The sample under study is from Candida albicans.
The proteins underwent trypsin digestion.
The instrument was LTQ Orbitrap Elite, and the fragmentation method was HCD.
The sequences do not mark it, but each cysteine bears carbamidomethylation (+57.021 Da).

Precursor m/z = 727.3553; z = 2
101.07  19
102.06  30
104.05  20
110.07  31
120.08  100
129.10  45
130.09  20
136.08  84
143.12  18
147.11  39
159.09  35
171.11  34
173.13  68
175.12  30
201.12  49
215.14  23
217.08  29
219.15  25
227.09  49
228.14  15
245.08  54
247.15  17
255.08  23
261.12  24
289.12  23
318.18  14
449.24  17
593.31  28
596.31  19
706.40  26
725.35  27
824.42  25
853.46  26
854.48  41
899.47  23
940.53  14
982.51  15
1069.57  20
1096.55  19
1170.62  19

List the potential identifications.
DELNEFIAEFAR
Match probability: 99%

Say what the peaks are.
immonium E: 102.06
immonium F: 120.08
y1: 175.12
a2: 217.08
b2: 245.08
y5: 593.31
y6: 706.40
y7: 853.46
y8: 982.51
y9: 1096.55

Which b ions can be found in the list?
b2.

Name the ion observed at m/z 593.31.
The ion y5 gives the peak at m/z 593.31; it corresponds to the last 5 residues (AEFAR), charge 1+.

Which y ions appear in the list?
y1, y5, y6, y7, y8 and y9.

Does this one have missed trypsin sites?
The peptide contains none.